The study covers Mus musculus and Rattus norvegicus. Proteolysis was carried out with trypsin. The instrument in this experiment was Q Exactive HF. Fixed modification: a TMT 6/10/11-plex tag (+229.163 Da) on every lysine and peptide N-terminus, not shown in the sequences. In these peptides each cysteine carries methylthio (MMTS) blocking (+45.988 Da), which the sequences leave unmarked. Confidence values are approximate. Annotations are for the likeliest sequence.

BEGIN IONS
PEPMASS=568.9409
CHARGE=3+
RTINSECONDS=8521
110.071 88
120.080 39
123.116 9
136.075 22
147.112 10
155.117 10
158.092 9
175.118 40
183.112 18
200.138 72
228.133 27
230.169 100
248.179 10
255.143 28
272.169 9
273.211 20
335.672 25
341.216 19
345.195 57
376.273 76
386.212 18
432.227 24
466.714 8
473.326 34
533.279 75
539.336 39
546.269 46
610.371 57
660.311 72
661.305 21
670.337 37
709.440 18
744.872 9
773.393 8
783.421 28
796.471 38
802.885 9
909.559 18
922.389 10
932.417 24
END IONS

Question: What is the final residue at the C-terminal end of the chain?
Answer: R, arginine.

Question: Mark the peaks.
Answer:
230.169 tag ion
110.071 imm(H)
533.279 y4
200.138 int. NL-CO
660.311 b4
345.195 b1
546.269 b3
175.118 y1
120.080 imm(F)
670.337 y5
255.143 y2-NH3
783.421 y6
228.133 int. NL
335.672 y5(2+)
432.227 b2
932.417 y7
386.212 y3
922.389 b6
158.092 y1-NH3
272.169 y2
466.714 y7(2+)
773.393 b5

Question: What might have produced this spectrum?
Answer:
  DSNNLCLHFNPR (0.99)